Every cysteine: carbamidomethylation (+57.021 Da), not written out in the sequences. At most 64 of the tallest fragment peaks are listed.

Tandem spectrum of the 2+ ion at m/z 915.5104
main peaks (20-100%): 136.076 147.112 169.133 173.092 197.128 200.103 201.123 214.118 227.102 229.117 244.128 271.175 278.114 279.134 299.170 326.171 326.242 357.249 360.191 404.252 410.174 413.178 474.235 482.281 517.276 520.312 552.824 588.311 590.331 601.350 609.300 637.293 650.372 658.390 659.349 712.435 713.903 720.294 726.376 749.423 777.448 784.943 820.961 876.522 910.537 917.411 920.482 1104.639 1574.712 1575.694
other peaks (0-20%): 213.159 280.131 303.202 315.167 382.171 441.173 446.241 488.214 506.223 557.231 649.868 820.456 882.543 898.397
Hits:
* VEITLRPTPPPPQAAAAT | high
PTMs: none | Molecular formula: C82H136N22O25 | Bonds covered: 10 of 17 | Cleavage: one end was not made by the enzyme
Marked peaks:
173.09  y_2-H2O
201.12  a_2
214.12  internal AAA
229.12  b_2
244.13  y_3-H2O
315.17  y_4-H2O
517.28  internal PPPPQ
552.82  b_10++
588.31  internal PPPPQA
601.35  b_11++
649.87  b_12++
650.37  b_12++ 13C
712.44  b_6
713.90  b_13++
726.38  y_8
749.42  b_14++
784.94  b_15++
820.46  b_16++
820.96  b_16++ 13C
882.54  a_8
910.54  b_8
920.48  y_10
1104.64  b_10

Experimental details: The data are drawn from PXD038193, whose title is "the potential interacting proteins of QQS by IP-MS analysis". The biological material was derived from Arabidopsis thaliana. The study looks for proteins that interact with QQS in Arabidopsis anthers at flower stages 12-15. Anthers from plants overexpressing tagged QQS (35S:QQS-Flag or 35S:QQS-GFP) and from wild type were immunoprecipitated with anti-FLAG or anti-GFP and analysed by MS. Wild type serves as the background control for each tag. The protein sample was treated with trypsin for digestion. Instrument: LTQ; fragmentation: HCD.